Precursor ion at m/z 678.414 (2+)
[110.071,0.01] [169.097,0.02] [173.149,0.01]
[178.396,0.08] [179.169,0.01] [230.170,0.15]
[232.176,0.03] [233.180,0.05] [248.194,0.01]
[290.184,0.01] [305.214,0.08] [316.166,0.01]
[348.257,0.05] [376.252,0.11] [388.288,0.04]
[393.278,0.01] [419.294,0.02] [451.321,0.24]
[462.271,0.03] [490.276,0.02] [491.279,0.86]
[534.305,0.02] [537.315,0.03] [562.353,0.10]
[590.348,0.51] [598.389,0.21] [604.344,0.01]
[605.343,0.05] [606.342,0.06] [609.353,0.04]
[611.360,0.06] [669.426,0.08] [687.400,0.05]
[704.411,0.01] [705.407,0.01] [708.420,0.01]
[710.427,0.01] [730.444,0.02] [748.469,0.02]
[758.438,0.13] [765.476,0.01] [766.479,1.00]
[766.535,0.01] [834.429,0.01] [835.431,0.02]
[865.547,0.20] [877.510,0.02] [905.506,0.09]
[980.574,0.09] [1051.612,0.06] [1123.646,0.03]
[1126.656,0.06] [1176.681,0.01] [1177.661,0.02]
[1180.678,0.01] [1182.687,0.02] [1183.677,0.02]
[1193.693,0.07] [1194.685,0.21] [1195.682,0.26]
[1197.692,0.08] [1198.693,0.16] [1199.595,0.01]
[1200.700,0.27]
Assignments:
451.321	y1
598.389	y2
669.426	y3
766.479	y4
865.547	y5
980.574	y6
376.252	b1
491.279	b2
590.348	b3
687.400	b4
758.438	b5
905.506	b6
748.469	y4-H2O
348.257	a1
562.353	a3
730.444	a5
877.510	a6
169.097	int PA
316.166	int PAF
305.214	cleaved tag
Leading candidate: (tmtpro)-ADVPAFK(tmtpro)
Conf.: 0.99
Runners-up: none found
PTMs: a TMTpro tag on the N-terminus and a TMTpro tag on K7; Explained intensity: 65%; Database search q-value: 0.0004; Protein: Dihydrolipoyllysine-residue acetyltransferase component of pyruvate dehydrogenase complex, mitochondrial (LAT1, P12695); Location: 114-120

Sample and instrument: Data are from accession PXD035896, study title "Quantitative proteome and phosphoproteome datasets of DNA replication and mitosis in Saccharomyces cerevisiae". Species of origin: Saccharomyces cerevisiae. Experimental condition: strain: W303; material: cells; genotype: wild type; medium: YEPD (yeast extract, peptone, glucose); method: TMT isobaric labelling. The proteins were cleaved with trypsin. Fragmentation = HCD.